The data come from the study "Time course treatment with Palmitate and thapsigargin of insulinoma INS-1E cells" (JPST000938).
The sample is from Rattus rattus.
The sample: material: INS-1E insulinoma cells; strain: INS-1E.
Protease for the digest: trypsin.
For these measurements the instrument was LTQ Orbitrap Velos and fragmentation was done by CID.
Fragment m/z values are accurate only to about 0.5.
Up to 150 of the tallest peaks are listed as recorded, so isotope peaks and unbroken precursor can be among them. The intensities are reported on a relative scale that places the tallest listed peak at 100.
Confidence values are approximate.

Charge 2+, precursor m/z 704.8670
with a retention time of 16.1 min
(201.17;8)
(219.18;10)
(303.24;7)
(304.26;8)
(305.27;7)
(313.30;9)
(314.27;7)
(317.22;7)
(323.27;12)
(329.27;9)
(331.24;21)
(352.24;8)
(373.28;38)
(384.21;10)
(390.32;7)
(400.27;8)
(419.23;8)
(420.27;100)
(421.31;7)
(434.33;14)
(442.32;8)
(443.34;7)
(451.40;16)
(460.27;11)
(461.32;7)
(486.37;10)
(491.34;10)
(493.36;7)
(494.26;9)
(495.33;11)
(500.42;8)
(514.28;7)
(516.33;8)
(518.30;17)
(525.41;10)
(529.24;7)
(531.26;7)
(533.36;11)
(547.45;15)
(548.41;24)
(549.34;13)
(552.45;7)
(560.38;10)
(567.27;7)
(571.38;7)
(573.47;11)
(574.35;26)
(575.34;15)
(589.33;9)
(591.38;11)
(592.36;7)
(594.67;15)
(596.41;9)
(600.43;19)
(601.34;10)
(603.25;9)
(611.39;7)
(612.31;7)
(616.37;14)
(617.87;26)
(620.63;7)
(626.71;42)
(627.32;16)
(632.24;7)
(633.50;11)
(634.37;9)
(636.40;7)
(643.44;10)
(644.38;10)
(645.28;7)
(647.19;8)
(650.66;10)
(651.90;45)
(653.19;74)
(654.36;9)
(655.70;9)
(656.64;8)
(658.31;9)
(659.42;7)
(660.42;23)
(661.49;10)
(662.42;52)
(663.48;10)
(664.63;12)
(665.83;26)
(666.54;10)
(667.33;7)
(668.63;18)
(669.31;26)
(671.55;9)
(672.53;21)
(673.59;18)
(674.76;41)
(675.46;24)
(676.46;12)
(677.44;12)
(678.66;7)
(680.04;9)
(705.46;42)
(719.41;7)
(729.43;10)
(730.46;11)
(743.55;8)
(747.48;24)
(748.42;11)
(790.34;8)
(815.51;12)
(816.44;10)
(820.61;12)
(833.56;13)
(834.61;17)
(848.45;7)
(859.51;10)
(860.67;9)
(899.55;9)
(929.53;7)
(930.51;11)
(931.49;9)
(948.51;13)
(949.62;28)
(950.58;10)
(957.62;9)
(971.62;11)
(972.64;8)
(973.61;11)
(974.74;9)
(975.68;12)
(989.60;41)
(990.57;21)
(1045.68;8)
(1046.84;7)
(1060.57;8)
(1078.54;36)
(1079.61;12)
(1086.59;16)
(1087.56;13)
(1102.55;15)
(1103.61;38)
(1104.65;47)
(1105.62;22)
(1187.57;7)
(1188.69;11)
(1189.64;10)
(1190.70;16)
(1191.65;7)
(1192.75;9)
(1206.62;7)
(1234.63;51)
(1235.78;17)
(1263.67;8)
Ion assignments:
* 331.24 = y2
* 460.27 = y3
* 589.33 = y4
* 660.42 = y5
* 747.48 = y6
* 989.60 = y8
* 495.33 = y8^2
* 420.27 = b1
* 533.36 = b2
* 662.42 = b3
* 949.62 = b6
* 1078.54 = b7
* 1234.63 = b8
* 313.30 = y2-H2O
* 442.32 = y3-H2O
* 571.38 = y4-H2O
* 729.43 = y6-H2O
* 516.33 = b2-NH3
* 644.38 = b3-H2O
* 1060.57 = b7-H2O
* 421.31 = b1 13C
* 661.49 = y5 13C
* 663.48 = b3 13C
* 748.42 = y6 13C
* 950.58 = b6 13C
* 990.57 = y8 13C
* 1079.61 = b7 13C
* 1235.78 = b8 13C
ID: [iTRAQ8plex]-DLESAEERR (very high)
Chemical formula: C50[13C]7H97N18[15N]O22
Calculated mass: 1407.7261 Da
Error: -4.7 ppm
Backbone bonds with an ion: 8 of 8
Protein: 26S proteasome non-ATPase regulatory subunit 3 (Psmd3, A6HIT6)
Location: 500-508